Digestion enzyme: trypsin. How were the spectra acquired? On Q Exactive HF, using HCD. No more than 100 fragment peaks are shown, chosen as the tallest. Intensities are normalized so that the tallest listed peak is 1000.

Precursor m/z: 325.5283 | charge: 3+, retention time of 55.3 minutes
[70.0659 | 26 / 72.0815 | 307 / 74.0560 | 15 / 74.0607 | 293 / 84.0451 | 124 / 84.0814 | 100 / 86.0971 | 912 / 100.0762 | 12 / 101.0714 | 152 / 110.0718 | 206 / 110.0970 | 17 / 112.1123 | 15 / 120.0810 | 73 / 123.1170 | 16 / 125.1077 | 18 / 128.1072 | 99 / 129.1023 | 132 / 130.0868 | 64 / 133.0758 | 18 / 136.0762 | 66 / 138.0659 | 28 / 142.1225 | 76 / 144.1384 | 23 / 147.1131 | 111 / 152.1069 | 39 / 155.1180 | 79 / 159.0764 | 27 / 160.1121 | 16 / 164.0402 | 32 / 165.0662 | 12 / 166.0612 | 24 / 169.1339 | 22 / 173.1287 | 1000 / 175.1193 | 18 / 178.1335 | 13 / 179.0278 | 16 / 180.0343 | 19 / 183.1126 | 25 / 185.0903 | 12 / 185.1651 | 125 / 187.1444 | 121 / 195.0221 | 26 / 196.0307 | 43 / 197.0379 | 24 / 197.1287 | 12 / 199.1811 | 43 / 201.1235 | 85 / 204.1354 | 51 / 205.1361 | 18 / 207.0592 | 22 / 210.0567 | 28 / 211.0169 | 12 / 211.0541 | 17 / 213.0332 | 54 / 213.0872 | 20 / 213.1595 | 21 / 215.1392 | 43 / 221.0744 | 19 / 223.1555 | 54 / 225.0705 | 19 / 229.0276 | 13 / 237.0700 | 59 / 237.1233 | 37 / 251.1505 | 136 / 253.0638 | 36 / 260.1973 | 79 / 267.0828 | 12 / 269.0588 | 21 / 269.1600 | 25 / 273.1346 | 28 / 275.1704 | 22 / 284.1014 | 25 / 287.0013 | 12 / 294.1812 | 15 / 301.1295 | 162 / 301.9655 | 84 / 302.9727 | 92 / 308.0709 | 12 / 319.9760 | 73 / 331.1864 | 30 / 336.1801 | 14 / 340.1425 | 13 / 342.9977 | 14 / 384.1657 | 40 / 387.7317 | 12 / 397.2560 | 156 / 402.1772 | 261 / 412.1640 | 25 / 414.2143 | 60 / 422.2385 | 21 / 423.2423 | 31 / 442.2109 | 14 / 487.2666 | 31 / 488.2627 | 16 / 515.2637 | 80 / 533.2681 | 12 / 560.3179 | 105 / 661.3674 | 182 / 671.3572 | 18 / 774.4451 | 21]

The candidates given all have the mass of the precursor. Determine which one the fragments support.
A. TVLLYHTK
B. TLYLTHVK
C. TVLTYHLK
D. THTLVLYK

Answer: C, TVLTYHLK. The number of matched b and y ions is 7 for A, 3 for B, 10 for C and 2 for D.

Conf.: 99%
Annotation: imm V (72.0815), y1++ (74.0607), imm K-NH3 (84.0814), imm L/I (86.0971), imm H (110.0718), y1-H2O+ (129.1023), y1-NH3+ (130.0868), imm Y (136.0762), y1+ (147.1131), a2+ (173.1287), b2-H2O+ (183.1126), internal VL-CO (185.1651), internal LT-CO (187.1444), internal LT-H2O (197.1287), b2+ (201.1235), internal VL (213.1595), internal LT (215.1392), internal HL-CO (223.1555), internal HL (251.1505), y2+ (260.1973), internal YH-CO (273.1346), internal YH (301.1295), y5++ (331.1864), internal TYH-H2O (384.1657), y6++ (387.7317), y3+ (397.2560), internal TYH (402.1772), internal YHL (414.2143), internal LTYH (515.2637), y4+ (560.3179), y5+ (661.3674), y6+ (774.4451)